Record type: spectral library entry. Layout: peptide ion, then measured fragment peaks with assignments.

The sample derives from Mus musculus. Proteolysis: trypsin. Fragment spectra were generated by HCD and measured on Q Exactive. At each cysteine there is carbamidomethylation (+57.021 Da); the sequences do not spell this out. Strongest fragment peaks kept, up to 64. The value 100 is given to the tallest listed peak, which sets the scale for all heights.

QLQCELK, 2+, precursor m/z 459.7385
101.072; 35 = a1
102.055; 12 = E immonium
110.072; 22
120.081; 7
129.066; 17
129.102; 99 = y1-H2O
130.086; 56 = y1-NH3
136.076; 11
141.066; 7
143.118; 13
147.076; 8
147.113; 81 = y1
172.115; 9
175.119; 27
180.102; 9
185.164; 27
196.144; 30
197.128; 100
204.134; 8
213.161; 8
214.154; 31 = a2
215.138; 9
217.137; 36
224.139; 17 = b2-H2O
225.044; 10
225.123; 24 = b2-NH3
242.149; 10 = b2
242.187; 10 = y2-H2O
244.164; 7
245.131; 12
246.156; 17
247.158; 18
260.196; 56 = y2
272.071; 10 = internal CE-H2O
275.207; 14
290.080; 11 = internal CE
316.168; 7
330.662; 9
352.197; 16 = b3-H2O
353.181; 31 = b3-NH3
371.228; 17 = y3-H2O
389.239; 15 = y3
400.127; 8
401.114; 17
403.164; 9 = internal CEL
422.199; 9
443.209; 9
450.734; 99 = prec-H2O++
512.219; 7
532.287; 6
549.270; 47 = y4
558.323; 9
601.328; 21
603.322; 9
641.268; 39 = b5-H2O
644.840; 8
659.312; 16 = y5-H2O
660.297; 49 = y5-NH3
674.359; 33
677.329; 24 = y5
678.324; 11
705.362; 11
754.351; 7 = b6-H2O
790.412; 13 = y6
Probability correct: 99%